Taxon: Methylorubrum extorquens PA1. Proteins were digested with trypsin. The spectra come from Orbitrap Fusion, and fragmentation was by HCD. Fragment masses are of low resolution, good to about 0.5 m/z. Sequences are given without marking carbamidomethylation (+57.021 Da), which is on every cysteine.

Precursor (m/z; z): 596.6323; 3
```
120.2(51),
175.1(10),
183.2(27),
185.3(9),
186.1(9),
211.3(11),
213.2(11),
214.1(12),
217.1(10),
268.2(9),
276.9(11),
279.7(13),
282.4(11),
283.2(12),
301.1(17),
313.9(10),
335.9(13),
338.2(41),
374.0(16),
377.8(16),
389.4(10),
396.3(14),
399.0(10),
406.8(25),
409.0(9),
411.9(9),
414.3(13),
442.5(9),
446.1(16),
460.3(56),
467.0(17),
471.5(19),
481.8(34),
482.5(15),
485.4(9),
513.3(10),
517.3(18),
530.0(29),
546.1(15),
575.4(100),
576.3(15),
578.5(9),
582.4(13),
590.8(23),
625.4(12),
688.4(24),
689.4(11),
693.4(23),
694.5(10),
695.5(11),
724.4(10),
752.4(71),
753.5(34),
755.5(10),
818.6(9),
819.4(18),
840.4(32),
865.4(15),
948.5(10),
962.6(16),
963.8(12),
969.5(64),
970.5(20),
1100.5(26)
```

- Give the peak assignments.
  {"Imm-F": 120.2, "y1": 175.1, "y4": 460.3, "b7++": 485.4, "b4-NH3": 513.3, "y5": 575.4, "y5 iso1": 576.3, "prec-H2O+++": 590.8, "y6": 688.4, "y6 iso1": 689.4, "b5": 693.4, "y7": 819.4, "b6": 840.4, "y8": 948.5, "b7": 969.5, "b7 iso1": 970.5, "b8": 1100.5}

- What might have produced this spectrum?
  MRLEYFEMIDSVVR (prob. 99%)

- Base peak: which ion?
  The identity of the m/z 575.4 peak is y5: the last 5 residues (DSVVR), charge 1+.

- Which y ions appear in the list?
  y1, y4, y5, y6, y7 and y8.

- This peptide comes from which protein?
  Beta-hydroxyacyl-(Acyl-carrier-protein) dehydratase (FabZ-like) (BK022_12925, A0A1S1P5D7), residues 1 to 14.